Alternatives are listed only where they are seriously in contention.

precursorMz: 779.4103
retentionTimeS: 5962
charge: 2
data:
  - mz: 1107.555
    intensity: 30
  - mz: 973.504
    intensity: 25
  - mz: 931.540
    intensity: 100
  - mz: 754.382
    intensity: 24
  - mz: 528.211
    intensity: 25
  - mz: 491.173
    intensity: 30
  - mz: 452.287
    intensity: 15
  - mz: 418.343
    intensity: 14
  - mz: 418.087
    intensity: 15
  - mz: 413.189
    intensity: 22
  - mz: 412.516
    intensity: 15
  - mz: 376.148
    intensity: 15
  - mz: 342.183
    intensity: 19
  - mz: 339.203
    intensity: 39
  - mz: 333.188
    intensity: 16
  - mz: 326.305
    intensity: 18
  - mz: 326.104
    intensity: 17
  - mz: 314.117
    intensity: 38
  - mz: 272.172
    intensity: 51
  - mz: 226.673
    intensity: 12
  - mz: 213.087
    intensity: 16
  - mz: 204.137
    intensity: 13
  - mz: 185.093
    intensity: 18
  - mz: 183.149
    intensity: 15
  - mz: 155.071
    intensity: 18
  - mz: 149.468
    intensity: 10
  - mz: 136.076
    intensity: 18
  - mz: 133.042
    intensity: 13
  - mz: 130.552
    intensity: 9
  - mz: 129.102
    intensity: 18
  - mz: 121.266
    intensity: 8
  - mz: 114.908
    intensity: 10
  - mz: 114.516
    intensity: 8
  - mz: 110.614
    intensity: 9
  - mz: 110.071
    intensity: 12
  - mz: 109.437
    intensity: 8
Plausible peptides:
  C(pyrocam)AVVDVPFGGAKAGVK (40%)
Measured neutral mass: 1556.806 Da
Fragment annotation:
mz,ion
931.540,y10
314.117,b3
413.189,b4
528.211,b5
129.102,y1-H2O

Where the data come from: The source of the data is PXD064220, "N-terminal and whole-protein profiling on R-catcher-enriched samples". Source species: Homo sapiens. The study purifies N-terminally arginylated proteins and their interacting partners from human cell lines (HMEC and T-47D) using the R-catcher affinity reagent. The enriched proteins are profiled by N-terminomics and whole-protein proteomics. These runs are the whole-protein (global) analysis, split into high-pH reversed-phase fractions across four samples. The sample: material: cell line lysate, R-catcher-enriched proteins; treatment: R-catcher pull-down (N-terminal arginylation binder); extract: whole-protein tryptic digest, high-pH RPLC fractionated; fraction: high-pH fraction 10. Proteolysis: trypsin. Instrument = Q Exactive; fragmentation = HCD.